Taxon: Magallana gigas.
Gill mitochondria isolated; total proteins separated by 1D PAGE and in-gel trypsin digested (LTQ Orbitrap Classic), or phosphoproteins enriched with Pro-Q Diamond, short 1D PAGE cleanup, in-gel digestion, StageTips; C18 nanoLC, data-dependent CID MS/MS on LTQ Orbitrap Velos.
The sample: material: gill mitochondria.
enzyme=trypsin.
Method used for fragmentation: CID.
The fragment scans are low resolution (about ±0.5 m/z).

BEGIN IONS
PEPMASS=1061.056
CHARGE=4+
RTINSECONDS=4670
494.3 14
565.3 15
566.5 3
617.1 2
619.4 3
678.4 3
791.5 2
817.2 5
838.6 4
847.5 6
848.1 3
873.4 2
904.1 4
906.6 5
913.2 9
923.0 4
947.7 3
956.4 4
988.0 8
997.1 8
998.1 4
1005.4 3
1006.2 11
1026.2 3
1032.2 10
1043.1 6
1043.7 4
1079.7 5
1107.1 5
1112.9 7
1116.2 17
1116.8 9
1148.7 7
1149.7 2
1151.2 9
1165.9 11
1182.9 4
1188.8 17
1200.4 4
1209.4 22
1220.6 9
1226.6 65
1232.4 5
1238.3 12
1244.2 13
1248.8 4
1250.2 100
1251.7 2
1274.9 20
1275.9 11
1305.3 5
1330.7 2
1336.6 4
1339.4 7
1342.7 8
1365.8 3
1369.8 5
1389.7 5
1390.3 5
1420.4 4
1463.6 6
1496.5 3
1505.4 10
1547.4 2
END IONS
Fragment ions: 1250.2 = b35^3+ | 1226.6 = b34^3+ | 1209.4 = y22^2+ | 1274.9 = y23^2+ | 1116.2 = y20^2+ | 1188.8 = b33^3+ | 565.3 = y5 | 494.3 = y4 | 1238.3 = y34^3+ | 1006.2 = b19^2+ | 1165.9 = y21^2+ | 1032.2 = y28^3+ | 1505.4 = b28^2+ | 913.2 = b17^2+ | 1151.2 = b32^3+ | 1342.7 = y37^3+ | 1148.7 = b11 | 1339.4 = y24^2+ | 847.5 = b16^2+ | 906.6 = y8 | 1305.3 = b24^2+ | 1369.8 = b25^2+ | 1389.7 = y25^2+ | 1420.4 = b26^2+ | 1248.8 = b23^2+ | 566.5 = y5 isotope | 678.4 = y6 | 1149.7 = b11 isotope | 1547.4 = y28^2+ | 791.5 = y7
Leading candidate: TDTVLPIHAEAPAFTEMSVEQEVLETGIKVVDLLAPYSK
Reliability: 0.99
Not ruled out: none found
Modifications: none
Intensity explained: 71%
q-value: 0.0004
Order taken from the database: T1-D2, T3-L5, P6-A11, P12-F14, E20-V23, G27-I28, K29-V31, P36-K39